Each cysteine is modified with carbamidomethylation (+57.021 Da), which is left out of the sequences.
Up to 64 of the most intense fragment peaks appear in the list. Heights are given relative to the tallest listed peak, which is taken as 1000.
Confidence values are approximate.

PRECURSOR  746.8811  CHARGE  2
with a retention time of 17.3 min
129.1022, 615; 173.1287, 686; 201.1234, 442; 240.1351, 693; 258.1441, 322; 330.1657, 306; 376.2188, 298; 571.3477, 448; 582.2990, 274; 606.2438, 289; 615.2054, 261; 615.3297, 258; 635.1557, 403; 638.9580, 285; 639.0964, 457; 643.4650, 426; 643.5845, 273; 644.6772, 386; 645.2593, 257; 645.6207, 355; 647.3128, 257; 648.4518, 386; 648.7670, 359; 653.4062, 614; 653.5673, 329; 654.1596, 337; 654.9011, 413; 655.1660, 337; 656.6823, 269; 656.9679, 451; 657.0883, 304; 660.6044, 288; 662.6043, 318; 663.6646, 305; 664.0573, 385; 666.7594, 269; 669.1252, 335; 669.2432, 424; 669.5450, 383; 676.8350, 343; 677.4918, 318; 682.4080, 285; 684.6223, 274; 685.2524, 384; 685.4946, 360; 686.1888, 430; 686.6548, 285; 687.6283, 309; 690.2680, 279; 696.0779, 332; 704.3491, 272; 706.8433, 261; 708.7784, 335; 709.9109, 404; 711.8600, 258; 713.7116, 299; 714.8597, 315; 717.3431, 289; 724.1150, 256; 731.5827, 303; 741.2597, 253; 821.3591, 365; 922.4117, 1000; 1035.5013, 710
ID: TVEKITSEGGDGATK
Conf.: fairly high
Chemical formula: C61H105N17O26 | Calculated monoisotopic mass: 1491.7417 Da | Precursor error: +4.0 ppm | Intensity explained: 22% | Bond coverage: 6 of 14 | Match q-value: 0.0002 | Protein: Neurofilament medium polypeptide (NEFM, P07197) | Position in protein: 857-871 | Organism: Homo sapiens | Observed mass: 1491.748 Da | Residues whose order the peaks leave open: T1-V2, S7-D11, G12-K15
Annotation: 129.1022 = y1-18, 173.1287 = a2, 201.1234 = b2, 330.1657 = b3, 376.2188 = y4, 571.3477 = b5, 582.2990 = y12(2+), 821.3591 = y9, 922.4117 = y10, 1035.5013 = y11

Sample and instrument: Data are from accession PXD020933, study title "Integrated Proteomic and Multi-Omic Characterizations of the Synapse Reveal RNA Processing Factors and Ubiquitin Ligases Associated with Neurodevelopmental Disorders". Organisms in this study: Homo sapiens and Mus musculus. Sample conditions: strain: hiPSC-derived induced neurons; material: induced neurons; time: 3 weeks; extract: postsynaptic density fraction. The peptides result from digestion with trypsin. Measured on Q Exactive (HCD).